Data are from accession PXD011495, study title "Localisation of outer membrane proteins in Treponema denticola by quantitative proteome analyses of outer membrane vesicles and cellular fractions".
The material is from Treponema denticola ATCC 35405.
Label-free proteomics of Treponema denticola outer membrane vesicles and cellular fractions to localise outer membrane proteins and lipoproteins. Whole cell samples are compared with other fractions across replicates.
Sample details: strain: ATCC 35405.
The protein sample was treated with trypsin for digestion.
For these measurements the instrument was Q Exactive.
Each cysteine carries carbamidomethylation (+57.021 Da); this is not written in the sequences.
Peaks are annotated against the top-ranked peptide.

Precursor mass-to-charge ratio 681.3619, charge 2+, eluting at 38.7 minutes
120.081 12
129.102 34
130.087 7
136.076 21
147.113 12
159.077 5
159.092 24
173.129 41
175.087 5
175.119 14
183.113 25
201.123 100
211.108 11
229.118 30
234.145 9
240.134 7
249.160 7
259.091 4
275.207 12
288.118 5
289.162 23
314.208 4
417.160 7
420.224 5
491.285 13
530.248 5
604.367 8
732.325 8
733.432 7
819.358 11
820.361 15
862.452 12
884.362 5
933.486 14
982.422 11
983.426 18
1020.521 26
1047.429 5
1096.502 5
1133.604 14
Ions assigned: y1 at 147.113; y2 at 275.207; y4 at 491.285; y5 at 604.367; y7 at 862.452; y8 at 933.486; y9 at 1020.521; y10 at 1133.604; b2 at 229.118; y1-H2O at 129.102; y1-NH3 at 130.087; b2-H2O at 211.108; a2 at 201.123; a3 at 314.208; int SA at 159.077; int EE at 259.091; int SAE at 288.118; int SAEE at 417.160
Sequence: EVLSAEELSEKK
Est. probability: 99%
Elemental formula: C58H100N14O23
Theoretical neutral mass: 1360.7086 Da
Precursor error: +0.5 ppm
Matched intensity: 53%
Cleavages seen: 8 of 11
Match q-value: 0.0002
Taxon: Treponema denticola
Order not fixed by the main ion series: E1-V2, S9-E10